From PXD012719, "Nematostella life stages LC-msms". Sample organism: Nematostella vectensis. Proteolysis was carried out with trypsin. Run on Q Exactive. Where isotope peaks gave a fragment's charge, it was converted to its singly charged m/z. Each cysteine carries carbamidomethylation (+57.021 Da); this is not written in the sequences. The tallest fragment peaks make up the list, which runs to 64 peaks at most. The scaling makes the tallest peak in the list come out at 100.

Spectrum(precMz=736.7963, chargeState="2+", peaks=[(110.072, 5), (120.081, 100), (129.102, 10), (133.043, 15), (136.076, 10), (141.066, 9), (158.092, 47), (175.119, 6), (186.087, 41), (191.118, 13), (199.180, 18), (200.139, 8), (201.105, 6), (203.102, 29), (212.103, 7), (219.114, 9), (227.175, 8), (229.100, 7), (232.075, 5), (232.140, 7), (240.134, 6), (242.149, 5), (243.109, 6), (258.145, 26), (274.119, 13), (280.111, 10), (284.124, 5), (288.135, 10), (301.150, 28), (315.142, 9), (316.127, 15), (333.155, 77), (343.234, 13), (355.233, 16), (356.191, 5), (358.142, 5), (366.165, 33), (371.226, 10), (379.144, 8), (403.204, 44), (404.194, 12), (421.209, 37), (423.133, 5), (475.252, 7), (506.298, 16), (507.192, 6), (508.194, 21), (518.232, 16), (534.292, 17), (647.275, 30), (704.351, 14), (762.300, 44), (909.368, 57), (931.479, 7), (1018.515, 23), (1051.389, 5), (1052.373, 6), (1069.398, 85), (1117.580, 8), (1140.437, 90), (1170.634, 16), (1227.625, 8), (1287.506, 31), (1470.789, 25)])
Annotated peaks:
- y1, 175.119
- y2, 232.140
- y4, 403.204
- y5, 518.232
- y6, 647.275
- y7, 762.300
- y8, 909.368
- y9, 1069.398
- y10, 1140.437
- y11, 1287.506
- b2, 186.087
- b3, 333.155
- b4, 404.194
- y9-H2O, 1051.389
- b3-H2O, 315.142
- b3-NH3, 316.127
- b9-H2O, 1052.373
- a2, 158.092
- int AF-CO, 191.118
- int AF, 219.114
- int AC, 232.075
- int FAC, 379.144
- int CFD, 423.133
- imm. F, 120.081
- imm. C(cam), 133.043
Ranking: {"NAFACFDEDGNGR": 0.99}
Modifications: only the fixed ones
Precursor mass error: -0.4 ppm
Share of listed intensity explained: 60%
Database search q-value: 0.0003
Protein: EF-hand domain-containing protein (NEMVEDRAFT_v1g240868, A7RUY1)
Protein positions: 104-116
Measured neutral mass: 1471.578 Da
Stretches of unproven order: N1-A2, G10-N11